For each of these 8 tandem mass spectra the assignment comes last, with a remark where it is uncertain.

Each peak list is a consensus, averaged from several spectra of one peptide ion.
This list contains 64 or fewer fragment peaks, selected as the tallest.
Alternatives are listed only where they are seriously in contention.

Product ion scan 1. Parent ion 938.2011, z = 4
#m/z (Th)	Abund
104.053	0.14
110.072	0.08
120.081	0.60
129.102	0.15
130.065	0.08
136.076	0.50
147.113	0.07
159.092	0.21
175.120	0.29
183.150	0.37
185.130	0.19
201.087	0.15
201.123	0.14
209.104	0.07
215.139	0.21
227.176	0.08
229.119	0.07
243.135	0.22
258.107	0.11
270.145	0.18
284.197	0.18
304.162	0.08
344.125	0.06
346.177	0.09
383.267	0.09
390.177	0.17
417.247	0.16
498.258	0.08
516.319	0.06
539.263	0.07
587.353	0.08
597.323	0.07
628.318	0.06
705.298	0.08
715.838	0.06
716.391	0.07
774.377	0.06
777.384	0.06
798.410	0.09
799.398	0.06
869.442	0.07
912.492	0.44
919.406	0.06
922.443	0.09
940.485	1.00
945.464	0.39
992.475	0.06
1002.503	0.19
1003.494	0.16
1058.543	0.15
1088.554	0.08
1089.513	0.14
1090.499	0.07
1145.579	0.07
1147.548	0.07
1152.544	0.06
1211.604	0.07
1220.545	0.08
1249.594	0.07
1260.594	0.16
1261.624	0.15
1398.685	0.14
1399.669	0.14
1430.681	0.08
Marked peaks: immonium F = 120.08; immonium Y = 136.08; immonium W = 159.09; b2 = 185.13; b3 = 284.20; y3 = 390.18; immonium M = 104.05; y9 = 1089.51; internal GEA = 258.11; b4 = 383.27; y5 = 705.30; y12 = 1430.68; immonium H = 110.07; y10 = 1220.55; y9 M+1 = 1090.50; y7 = 919.41; y12²⁺ = 715.84
Possible peptides:
* LAVVSTANQDSPLM(+15.99)GEAISGASGFPIMGLDVWEHAY, good, 90%
Calculated monoisotopic mass: 3748.7753 Da
Cleavages seen: 9 of 35
From protein: Superoxide dismutase [Mn] (sodA, P00448)

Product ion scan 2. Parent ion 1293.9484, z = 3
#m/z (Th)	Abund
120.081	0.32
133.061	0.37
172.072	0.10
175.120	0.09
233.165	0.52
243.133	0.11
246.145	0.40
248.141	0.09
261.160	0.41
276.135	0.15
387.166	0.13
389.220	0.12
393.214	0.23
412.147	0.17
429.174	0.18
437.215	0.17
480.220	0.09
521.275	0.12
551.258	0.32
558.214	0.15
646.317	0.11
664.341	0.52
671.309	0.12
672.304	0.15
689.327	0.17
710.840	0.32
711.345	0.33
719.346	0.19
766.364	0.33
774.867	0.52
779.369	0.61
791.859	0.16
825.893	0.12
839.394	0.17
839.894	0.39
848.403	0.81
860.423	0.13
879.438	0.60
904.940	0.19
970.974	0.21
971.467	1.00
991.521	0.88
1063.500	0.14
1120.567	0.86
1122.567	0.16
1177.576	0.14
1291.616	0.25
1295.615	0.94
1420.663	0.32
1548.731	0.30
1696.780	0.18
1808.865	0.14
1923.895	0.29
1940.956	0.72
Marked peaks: b9 = 991.52; b10 = 1120.57; b15²⁺ = 848.40; b7 = 779.37; internal FI-CO = 233.17; b6 = 664.34; b14²⁺ = 774.87; internal FI = 261.16; b15-NH3²⁺ = 839.89; b14-NH3²⁺ = 766.36; b13²⁺ M+1 = 711.35; b13²⁺ = 710.84; immonium F = 120.08; b13 = 1420.66; b5 = 551.26; b14 = 1548.73; b17 = 1923.90; b12 = 1291.62; b16²⁺ = 904.94; internal GNEQ = 429.17; b4 = 437.22; b15-H2O²⁺ = 839.39; b5²⁺ = 276.14; b11 = 1177.58; b16 = 1808.87; b8-H2O = 860.42; internal QFI = 389.22; b12²⁺ = 646.32; internal LE = 243.13; internal GN = 172.07; internal HNID = 480.22
Possible peptides:
* LGEHNIDVLEGNEQFIN(+0.98)AAKIITHPNFN(+0.98)GNTLDN(+0.98)D, speculative, 15%
* LGEHNIDVLEGNEQFINAAKIITHPN(+0.98)FN(+0.98)GNTLDN(+0.98)D, speculative, 15%
* LGEHNIDVLEGNEQFINAAKIITHPNFN(+0.98)GN(+0.98)TLDN(+0.98)D, speculative, 15%
* LGEHNIDVLEGNEQFIN(+0.98)AAKIITHPN(+0.98)FN(+0.98)GNTLDND, speculative, 10%

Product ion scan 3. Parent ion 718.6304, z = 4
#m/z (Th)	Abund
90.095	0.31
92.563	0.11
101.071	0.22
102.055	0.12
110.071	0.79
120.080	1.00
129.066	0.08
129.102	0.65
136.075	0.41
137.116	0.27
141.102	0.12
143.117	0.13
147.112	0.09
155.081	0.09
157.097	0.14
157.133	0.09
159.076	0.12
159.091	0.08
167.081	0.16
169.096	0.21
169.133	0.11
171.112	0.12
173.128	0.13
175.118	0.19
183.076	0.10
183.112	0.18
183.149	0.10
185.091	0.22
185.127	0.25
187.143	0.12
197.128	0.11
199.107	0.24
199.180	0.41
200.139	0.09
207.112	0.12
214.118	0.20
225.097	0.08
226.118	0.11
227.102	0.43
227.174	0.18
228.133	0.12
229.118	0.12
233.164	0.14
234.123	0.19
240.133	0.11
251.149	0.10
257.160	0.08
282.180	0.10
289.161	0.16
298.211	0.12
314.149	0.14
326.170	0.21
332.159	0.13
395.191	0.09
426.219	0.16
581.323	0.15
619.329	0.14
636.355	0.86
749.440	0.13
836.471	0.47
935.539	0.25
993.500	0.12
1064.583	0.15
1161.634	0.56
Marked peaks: immonium F = 120.08; y6 = 636.36; immonium H = 110.07; y11 = 1161.63; y8 = 836.47; internal PE = 227.10; immonium Y = 136.08; a2 = 199.18; y9 = 935.54; internal PE-CO = 199.11; internal PEV = 326.17; internal VN = 214.12; y1 = 175.12; b2 = 227.17; y3 = 289.16; y4 = 426.22; y11²⁺ = 581.32; y10 = 1064.58; y6-NH3 = 619.33; y7 = 749.44; internal AV-CO = 143.12; immonium E = 102.06; internal EV = 229.12; internal SA = 159.08; internal AV = 171.11; b3-H2O²⁺ = 169.13; internal LH = 251.15
Possible peptides:
* LIKYSDNGSTLSAVNFPEVSLPLHGGR, good, 90%
Calculated monoisotopic mass: 2870.4927 Da
Cleavages seen: 10 of 26
From protein: D-3-phosphoglycerate dehydrogenase (serA, P0A9T0)

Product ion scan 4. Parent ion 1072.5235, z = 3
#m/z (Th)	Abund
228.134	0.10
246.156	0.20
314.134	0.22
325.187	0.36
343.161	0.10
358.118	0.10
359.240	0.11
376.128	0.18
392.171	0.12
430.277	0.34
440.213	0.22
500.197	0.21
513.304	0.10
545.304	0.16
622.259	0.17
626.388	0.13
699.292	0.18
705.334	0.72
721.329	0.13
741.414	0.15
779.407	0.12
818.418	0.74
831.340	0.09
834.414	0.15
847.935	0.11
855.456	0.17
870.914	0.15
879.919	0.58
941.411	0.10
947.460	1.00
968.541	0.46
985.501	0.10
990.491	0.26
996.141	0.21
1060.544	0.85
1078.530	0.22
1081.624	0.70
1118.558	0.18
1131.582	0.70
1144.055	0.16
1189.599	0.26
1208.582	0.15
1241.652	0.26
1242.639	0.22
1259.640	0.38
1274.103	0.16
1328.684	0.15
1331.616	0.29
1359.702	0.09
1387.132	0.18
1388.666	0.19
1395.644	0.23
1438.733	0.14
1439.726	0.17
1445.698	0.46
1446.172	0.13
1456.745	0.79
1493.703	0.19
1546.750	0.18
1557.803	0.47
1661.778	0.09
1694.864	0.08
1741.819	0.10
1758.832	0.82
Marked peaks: y8 = 947.46; y9 = 1060.54; y16 = 1758.83; y7 = 818.42; y6 = 705.33; y10 = 1131.58; b10 = 1081.62; y16²⁺ = 879.92; b9 = 968.54; y13 = 1445.70; y11 = 1259.64; y4 = 430.28; b11 = 1241.65; b11 M+1 = 1242.64; internal SQ(+0.98)P = 314.13; internal PDTGE = 500.20; y2 = 246.16; y14 = 1546.75; b8 = 855.46; b13-H2O = 1439.73; y5 = 545.30; b12 = 1328.68; b7 = 741.41; y16-H2O²⁺ = 870.91; b6 = 626.39; y3 = 359.24; internal NL = 228.13; b5 = 513.30; internal IDN = 343.16; y16-NH3 = 1741.82; y15 = 1661.78
Possible peptides:
* KLGVDIDNLLC(+57.02)SQ(+0.98)PDTGEQALEIC(+57.02)DALAR, firm, 99%
Calculated monoisotopic mass: 3214.5486 Da
Cleavages seen: 22 of 28
From protein: Protein RecA (recA, P0A7G6)

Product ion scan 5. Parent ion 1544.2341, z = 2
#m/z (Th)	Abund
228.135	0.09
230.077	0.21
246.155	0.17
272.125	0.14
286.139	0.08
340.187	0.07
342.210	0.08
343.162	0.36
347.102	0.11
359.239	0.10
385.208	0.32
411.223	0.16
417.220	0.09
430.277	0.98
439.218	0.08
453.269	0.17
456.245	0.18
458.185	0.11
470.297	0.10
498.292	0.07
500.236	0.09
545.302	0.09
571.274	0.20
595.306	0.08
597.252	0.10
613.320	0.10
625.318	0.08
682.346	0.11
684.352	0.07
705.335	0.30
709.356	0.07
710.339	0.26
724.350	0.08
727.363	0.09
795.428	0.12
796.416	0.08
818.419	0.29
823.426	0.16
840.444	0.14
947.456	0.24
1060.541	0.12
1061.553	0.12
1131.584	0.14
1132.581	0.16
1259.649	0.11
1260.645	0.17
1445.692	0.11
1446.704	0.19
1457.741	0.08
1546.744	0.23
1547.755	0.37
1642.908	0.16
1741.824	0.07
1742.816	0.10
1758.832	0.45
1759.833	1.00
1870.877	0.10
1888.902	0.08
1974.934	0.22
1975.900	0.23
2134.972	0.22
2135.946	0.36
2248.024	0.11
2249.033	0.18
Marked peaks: y16 = 1759.83; y4 = 430.28; y14 = 1547.76; y19 M+1 = 2135.95; internal IDN = 343.16; b4 = 385.21; y6 = 705.34; y7 = 818.42; b7-NH3 = 710.34; y8 = 947.46; y18 = 1974.93; y19 = 2134.97; internal DN = 230.08; y13 = 1446.70; y20 M+1 = 2249.03; internal IDNL = 456.25; y2 = 246.16; y11 = 1260.65; y10 M+1 = 1132.58; b8-NH3 = 823.43; internal GVD = 272.13; y10 = 1131.58; b8 = 840.44; y9 M+1 = 1061.55; y9 = 1060.54; y20 = 2248.02; internal DIDN = 458.19; internal C(+57.02)DA = 347.10; y17-NH3 = 1870.88; y3 = 359.24; b6 = 613.32; y16-NH3 = 1742.82; a5 = 470.30; y5 = 545.30; b7 = 727.36; internal NL = 228.14; b6-H2O = 595.31; y3-NH3 = 342.21; y16-H2O = 1741.82; b5 = 498.29; b7-H2O = 709.36
Possible peptides:
* LGVDIDNLLC(+57.02)SQPDTGEQ(+0.98)ALEIC(+57.02)DALAR, fair, 70%
* LGVDIDNLLC(+57.02)SQ(+0.98)PDTGEQALEIC(+57.02)DALAR, speculative, 25%
From protein: Protein RecA (recA, P0A7G6)

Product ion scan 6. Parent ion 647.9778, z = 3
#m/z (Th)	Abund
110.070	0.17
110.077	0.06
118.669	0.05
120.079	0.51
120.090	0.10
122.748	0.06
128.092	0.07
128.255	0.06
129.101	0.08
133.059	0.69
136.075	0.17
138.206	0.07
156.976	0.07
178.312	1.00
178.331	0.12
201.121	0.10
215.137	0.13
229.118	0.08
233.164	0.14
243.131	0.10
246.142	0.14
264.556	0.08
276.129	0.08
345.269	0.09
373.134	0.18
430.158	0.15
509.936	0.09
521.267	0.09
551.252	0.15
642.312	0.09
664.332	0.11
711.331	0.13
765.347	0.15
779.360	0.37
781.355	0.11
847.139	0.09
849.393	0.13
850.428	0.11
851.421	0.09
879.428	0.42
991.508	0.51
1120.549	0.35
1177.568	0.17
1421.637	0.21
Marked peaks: y1 = 133.06; b9 = 991.51; immonium F = 120.08; b7 = 779.36; b10 = 1120.55; b13 = 1421.64; internal N(+0.98)EQ = 373.13; immonium H = 110.07; b11 = 1177.57; b5 = 551.25; internal GN(+0.98)EQ = 430.16; y2 = 246.14; internal LE-CO = 215.14; b13²⁺ = 711.33; b6 = 664.33; internal LE = 243.13; y4 = 521.27; b5²⁺ = 276.13; y2-NH3 = 229.12
Possible peptides:
* LGEHNIDVLEGN(+0.98)EQFIN, firm, 99%
Calculated monoisotopic mass: 1940.9116 Da
Cleavages seen: 9 of 16

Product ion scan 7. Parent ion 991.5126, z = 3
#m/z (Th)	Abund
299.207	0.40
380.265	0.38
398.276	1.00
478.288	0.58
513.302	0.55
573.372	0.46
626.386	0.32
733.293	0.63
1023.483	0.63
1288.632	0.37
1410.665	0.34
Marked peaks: b4 = 398.28; y8 = 1023.48; y3 = 478.29; b5 = 513.30; b3 = 299.21; b4-H2O = 380.27; b6 = 626.39
Possible peptides:
* LGKVDILVNNAGGGGPKPFDMPMADFRR, tentative, 60%

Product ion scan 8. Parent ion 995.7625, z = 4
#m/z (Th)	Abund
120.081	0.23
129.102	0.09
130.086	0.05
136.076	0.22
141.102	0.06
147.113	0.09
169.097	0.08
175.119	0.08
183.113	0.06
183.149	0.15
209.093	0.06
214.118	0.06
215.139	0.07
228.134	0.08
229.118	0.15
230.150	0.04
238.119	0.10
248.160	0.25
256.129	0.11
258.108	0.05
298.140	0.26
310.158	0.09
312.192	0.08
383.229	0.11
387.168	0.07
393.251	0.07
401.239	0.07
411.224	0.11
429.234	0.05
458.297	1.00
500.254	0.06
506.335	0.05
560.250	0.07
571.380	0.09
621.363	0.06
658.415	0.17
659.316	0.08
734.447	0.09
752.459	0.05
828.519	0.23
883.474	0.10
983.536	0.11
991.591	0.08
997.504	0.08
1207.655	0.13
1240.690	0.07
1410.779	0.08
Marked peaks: y4 = 458.30; b3-H2O = 298.14; y2 = 248.16; immonium F = 120.08; y8 = 828.52; immonium Y = 136.08; y6 = 658.42; b2 = 229.12; y11 = 1207.66; b4-H2O = 411.22; internal PAS = 256.13; internal PAS-H2O = 238.12; y1 = 147.11; y1-H2O = 129.10; b7-H2O = 734.45; y5 = 571.38; internal QV = 228.13; internal PIT = 312.19; y9 = 991.59; b13 = 1410.78; internal PA = 169.10; a4 = 401.24; internal IT = 215.14; internal PA-CO = 141.10; b6-H2O = 621.36; internal QE = 258.11; y1-NH3 = 130.09; b7 = 752.46; b4 = 429.23; y2-H2O = 230.15
Possible peptides:
* LDSIPLIC(+57.02)ITGQVPASM(+15.99)IGTDAFQEVDTYGISIPITK, good, 90%
Calculated monoisotopic mass: 3979.0210 Da
Cleavages seen: 12 of 36
From protein: Acetolactate synthase isozyme 1 large subunit (ilvB, P08142)

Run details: Sample from Escherichia coli. Ion dissociation was performed by HCD.